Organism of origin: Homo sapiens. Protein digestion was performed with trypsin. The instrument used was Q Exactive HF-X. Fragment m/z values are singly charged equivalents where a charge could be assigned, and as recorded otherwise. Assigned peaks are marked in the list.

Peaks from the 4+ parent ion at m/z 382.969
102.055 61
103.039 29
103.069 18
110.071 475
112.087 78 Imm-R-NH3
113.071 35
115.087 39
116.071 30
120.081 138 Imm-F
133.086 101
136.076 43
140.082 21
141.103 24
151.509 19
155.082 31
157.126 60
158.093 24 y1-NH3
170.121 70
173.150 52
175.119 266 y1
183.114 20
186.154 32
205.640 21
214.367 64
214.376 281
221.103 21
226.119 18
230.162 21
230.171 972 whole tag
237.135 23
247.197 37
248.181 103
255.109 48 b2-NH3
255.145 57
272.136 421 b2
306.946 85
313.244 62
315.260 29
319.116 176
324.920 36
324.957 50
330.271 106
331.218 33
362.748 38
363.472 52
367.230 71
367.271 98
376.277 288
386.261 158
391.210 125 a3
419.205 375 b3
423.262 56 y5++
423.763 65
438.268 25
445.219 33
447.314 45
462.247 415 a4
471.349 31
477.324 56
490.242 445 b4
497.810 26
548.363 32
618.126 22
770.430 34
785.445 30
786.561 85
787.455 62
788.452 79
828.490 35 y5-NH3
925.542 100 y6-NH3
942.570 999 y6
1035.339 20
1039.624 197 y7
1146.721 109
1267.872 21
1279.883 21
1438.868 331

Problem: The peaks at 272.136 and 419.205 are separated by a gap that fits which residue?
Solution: Measured gap 147.069 versus residue mass 147.068: a match to phenylalanine (F).

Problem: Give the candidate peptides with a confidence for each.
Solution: RDFAPPGQQK(tmt)R
P(correct): 99%

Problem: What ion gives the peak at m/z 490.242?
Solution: The signal at m/z 490.242 is annotated b4: the first 4 residues (RDFA), charge 1+.

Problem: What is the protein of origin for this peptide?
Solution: Voltage-gated monoatomic cation channel TMEM109 (TMEM109, Q9BVC6), residues 37 to 47.